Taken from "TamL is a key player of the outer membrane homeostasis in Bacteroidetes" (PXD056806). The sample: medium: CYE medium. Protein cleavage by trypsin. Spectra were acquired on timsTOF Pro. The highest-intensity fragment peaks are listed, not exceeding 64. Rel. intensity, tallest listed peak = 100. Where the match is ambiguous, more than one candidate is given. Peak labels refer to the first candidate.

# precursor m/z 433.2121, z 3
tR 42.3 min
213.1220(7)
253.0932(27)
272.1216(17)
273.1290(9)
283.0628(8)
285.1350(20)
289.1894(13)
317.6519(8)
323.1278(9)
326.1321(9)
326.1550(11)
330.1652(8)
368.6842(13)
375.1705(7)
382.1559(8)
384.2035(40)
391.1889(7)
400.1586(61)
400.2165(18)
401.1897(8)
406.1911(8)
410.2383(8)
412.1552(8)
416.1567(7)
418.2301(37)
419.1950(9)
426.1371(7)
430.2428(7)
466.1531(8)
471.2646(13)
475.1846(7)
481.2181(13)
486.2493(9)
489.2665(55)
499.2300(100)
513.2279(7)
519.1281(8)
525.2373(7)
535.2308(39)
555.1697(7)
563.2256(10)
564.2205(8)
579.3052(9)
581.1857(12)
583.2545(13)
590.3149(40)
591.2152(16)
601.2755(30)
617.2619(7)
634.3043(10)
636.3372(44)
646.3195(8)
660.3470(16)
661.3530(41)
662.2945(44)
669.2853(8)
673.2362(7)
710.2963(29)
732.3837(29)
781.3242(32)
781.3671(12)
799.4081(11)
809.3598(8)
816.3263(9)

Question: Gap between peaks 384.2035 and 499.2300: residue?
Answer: gap=115.0265; residue=aspartate (D); residue mass=115.0269

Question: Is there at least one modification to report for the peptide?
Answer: No, nothing to report.

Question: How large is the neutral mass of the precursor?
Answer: 1296.614 Da, where the mass equals 3 times (m/z − 1.00728).

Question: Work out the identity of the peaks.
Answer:
499.2300	b4
489.2665	y5
636.3372	y6
662.2945	b5
384.2035	b3
418.2301	y4
400.2165	y4-H2O
481.2181	b4-H2O
289.1894	y3
781.3671	a6
799.4081	y7
563.2256	internal-FHDY
419.1950	internal-FAEA
809.3598	b6
416.1567	internal-HDY

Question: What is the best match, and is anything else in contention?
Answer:
  VFHDYFAEAAK: almost certain

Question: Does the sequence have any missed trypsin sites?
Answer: Zero missed sites.